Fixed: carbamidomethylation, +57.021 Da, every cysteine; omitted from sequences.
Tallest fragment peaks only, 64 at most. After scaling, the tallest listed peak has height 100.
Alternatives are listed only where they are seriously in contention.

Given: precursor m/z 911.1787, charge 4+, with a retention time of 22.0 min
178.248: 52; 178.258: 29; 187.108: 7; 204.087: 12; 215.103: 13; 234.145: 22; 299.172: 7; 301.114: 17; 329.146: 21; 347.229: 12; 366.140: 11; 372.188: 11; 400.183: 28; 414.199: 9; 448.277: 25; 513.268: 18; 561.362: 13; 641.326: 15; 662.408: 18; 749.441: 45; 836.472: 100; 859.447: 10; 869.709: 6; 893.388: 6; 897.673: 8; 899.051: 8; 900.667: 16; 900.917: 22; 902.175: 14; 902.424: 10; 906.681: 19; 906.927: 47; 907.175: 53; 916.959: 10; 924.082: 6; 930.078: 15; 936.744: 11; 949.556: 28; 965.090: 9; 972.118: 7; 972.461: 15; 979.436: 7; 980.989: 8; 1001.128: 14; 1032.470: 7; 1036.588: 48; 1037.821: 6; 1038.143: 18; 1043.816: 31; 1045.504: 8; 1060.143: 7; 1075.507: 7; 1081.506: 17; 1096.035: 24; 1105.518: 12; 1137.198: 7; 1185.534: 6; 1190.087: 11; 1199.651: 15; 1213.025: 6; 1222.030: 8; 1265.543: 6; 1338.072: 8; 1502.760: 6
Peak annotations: 234.145 [y2], 347.229 [y3], 448.277 [y4], 561.362 [y5], 662.408 [y6], 749.441 [y7], 836.472 [y8], 949.556 [y9], 1036.588 [y10], 1199.651 [y11], 1502.760 [y14], 859.447 [y16^2], 916.959 [y17^2], 980.989 [y18^2], 1045.504 [y19^2], 1096.035 [y20^2], 972.118 [y27^3], 1001.128 [y28^3], 1043.816 [y29^3], 1081.506 [y30^3], 215.103 [b2], 329.146 [b3], 400.183 [b4], 513.268 [b5], 641.326 [b6], 1265.543 [b12], 1222.030 [b23^2], 1213.025 [b23-H2O^2], 1338.072 [b25-H2O^2], 187.108 [a2], 372.188 [a4], 906.681 [p-H2O^4], 906.927 [p-NH3^4], 299.172 [internal-NAL], 301.114 [internal-DNA], 414.199 [internal-DNAL], 907.175 [p-NH3^4 M+1], 972.461 [y27^3 M+1]
First choice: VDNALQSGNSQESVTEQDSKDSTYSLSSTLTLSK, carrying a sodium ion in place of a proton (+21.982 Da) at an undetermined site (prob. 90%)
Observed mass: 3640.686 Da

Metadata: Derived from Homo sapiens. Sample conditions: material: blood plasma IgG; clinical group: healthy control. Peptides were produced with trypsin as the protease. MS/MS on Orbitrap Fusion Lumos, fragmentation by HCD.